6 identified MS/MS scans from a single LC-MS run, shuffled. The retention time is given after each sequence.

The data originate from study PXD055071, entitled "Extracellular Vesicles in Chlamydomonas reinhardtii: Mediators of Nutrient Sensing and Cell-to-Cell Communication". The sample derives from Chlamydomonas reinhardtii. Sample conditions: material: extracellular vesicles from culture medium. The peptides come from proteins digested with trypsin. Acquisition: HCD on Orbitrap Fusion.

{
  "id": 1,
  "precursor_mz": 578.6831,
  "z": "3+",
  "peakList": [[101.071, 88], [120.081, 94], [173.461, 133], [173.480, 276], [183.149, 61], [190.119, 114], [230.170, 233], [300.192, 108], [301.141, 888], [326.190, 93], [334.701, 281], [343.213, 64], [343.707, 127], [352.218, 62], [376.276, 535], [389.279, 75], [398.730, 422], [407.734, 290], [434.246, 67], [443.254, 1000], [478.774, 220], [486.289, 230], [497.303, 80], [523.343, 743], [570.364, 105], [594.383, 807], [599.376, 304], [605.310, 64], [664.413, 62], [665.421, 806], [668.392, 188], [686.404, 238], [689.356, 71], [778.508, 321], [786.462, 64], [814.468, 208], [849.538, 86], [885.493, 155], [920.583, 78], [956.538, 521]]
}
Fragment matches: 101.071 (immonium Q) | 120.081 (immonium F) | 230.170 (cleaved tag) | 376.276 (y1) | 486.289 (b3) | 523.343 (y2) | 594.383 (y3) | 599.376 (b4) | 665.421 (y4) | 668.392 (b5-H2O) | 686.404 (b5) | 778.508 (y5) | 814.468 (b6) | 849.538 (y6) | 885.493 (b7) | 920.583 (y7) | 956.538 (b8)
Top hit: [+229.1629]-AANLSQAAIAAFK[+229.1629] - 0.99
RT (min): 30.7

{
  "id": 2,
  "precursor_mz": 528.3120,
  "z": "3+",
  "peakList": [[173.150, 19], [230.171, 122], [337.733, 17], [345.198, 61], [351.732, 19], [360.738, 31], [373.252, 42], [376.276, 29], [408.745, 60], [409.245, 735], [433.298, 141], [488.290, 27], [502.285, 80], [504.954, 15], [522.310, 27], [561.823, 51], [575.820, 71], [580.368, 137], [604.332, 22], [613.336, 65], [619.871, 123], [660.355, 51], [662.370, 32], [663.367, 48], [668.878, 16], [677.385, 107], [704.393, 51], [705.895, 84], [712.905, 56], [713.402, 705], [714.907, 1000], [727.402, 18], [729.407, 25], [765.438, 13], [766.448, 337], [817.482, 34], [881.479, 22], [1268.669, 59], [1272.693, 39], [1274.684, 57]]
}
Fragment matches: 230.171 (cleaved tag) | 345.198 (b1) | 351.732 (b2²⁺) | 376.276 (y1) | 409.245 (b3²⁺) | 433.298 (y2) | 502.285 (b4²⁺) | 522.310 (precursor-H2O³⁺) | 575.820 (b5²⁺) | 580.368 (y3) | 604.332 (b6²⁺) | 619.871 (y6²⁺) | 766.448 (y4) | 817.482 (b3) | 881.479 (y5)
Top hit: [+229.1629]-DK[+229.1629]DWFGK[+229.1629] - 0.99
RT (min): 21.9

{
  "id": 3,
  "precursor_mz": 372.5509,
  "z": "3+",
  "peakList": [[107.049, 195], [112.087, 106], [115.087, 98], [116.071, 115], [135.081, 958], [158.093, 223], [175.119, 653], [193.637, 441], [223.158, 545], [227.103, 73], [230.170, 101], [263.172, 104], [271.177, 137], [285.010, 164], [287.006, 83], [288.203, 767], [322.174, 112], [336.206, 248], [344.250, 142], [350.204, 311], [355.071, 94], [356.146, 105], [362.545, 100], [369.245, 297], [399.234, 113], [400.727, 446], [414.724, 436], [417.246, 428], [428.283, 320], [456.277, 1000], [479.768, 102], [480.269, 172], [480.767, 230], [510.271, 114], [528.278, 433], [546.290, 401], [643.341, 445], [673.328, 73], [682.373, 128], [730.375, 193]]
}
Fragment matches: 112.087 (immonium R-NH3) | 158.093 (y1-NH3) | 175.119 (y1) | 193.637 (b1²⁺) | 227.103 (internal-PE) | 230.170 (cleaved tag) | 271.177 (y2-NH3) | 288.203 (y2) | 322.174 (y5²⁺) | 350.204 (b4²⁺) | 356.146 (internal-PEE) | 399.234 (y3-H2O) | 414.724 (b5²⁺) | 417.246 (y3) | 456.277 (b2-NH3) | 528.278 (y4-H2O) | 546.290 (y4) | 643.341 (y5) | 682.373 (b4-NH3) | 730.375 (y6)
Top hit: [+229.1629]-RSPEELR - 0.99
RT (min): 6.2

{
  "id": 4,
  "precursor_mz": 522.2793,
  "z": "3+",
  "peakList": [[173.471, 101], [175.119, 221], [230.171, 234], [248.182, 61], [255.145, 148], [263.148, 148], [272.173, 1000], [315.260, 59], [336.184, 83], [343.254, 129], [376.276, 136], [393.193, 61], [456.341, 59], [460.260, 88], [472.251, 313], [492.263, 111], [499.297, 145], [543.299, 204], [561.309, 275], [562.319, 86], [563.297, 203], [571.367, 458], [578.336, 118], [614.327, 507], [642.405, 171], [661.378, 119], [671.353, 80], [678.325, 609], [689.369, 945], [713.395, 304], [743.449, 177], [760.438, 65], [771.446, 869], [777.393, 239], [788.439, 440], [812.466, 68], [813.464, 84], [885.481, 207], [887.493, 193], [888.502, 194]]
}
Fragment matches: 175.119 (y1) | 230.171 (cleaved tag) | 393.193 (y3) | 460.260 (b2) | 492.263 (y4) | 499.297 (y5-CH4SO) | 543.299 (b3-H2O) | 561.309 (b3) | 563.297 (y5) | 614.327 (y6-CH4SO) | 661.378 (a4) | 671.353 (b4-H2O) | 678.325 (y6) | 689.369 (b4) | 713.395 (y7-CH4SO) | 760.438 (a5) | 777.393 (y7) | 788.439 (b5) | 812.466 (y8-CH4SO)
Top hit: [+229.1629]-ETTQVVDAVM[+15.9949]AR - 0.99
Looks chimeric with: [+229.1629]-LLDAEPR [z=2] - 272.173 (y2) | 456.341 (b2) | 472.251 (y4) | 571.367 (b3) | 642.405 (b4) | 771.446 (b5)
RT (min): 16.4

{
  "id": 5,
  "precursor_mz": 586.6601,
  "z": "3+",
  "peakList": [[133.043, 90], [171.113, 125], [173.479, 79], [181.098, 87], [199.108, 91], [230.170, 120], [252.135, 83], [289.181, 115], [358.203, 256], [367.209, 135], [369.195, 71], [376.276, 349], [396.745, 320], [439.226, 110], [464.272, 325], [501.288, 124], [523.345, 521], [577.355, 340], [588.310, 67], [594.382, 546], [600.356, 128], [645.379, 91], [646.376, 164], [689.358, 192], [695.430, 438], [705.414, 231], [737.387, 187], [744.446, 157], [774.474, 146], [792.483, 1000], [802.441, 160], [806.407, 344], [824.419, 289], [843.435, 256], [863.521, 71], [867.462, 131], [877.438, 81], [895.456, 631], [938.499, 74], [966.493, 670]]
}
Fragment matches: 133.043 (immonium C(cam)) | 171.113 (internal-PT-CO) | 181.098 (internal-PT-H2O) | 199.108 (internal-PT) | 230.170 (cleaved tag) | 289.181 (y3-NH3²⁺) | 376.276 (y1) | 396.745 (y5²⁺) | 464.272 (b2) | 523.345 (y2) | 577.355 (b3) | 594.382 (y3) | 695.430 (y4) | 737.387 (b4) | 774.474 (y5-H2O) | 792.483 (y5) | 806.407 (b5-H2O) | 824.419 (b5) | 863.521 (y6) | 867.462 (a6) | 877.438 (b6-H2O) | 895.456 (b6) | 938.499 (a7) | 966.493 (b7)
Top hit: [+229.1629]-SFIC[+57.0215]SAAPTAFK[+229.1629] - 0.99
RT (min): 27.3

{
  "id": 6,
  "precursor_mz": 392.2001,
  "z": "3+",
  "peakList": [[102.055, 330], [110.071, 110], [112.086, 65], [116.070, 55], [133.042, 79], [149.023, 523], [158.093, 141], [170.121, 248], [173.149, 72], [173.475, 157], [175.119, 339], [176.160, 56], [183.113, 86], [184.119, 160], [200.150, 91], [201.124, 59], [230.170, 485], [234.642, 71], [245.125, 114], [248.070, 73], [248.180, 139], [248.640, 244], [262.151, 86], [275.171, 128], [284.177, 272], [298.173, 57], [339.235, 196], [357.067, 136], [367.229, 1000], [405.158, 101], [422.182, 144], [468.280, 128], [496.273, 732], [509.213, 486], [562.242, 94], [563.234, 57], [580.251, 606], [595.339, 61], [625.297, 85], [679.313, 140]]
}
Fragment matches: 102.055 (immonium E) | 110.071 (immonium H) | 112.086 (immonium R-NH3) | 133.042 (immonium C(cam)) | 158.093 (y1-NH3) | 175.119 (y1) | 184.119 (b1²⁺) | 230.170 (cleaved tag) | 245.125 (y2-NH3) | 248.070 (internal-SC[+57.0215]) | 248.640 (b2²⁺) | 262.151 (y2) | 298.173 (b3²⁺) | 339.235 (a1) | 367.229 (b1) | 405.158 (y3-NH3) | 422.182 (y3) | 468.280 (a2) | 496.273 (b2) | 509.213 (y4) | 562.242 (y5-H2O) | 580.251 (y5) | 595.339 (b3) | 679.313 (y6)
Top hit: [+229.1629]-HEVASC[+57.0215]SR - 0.99
RT (min): 4.4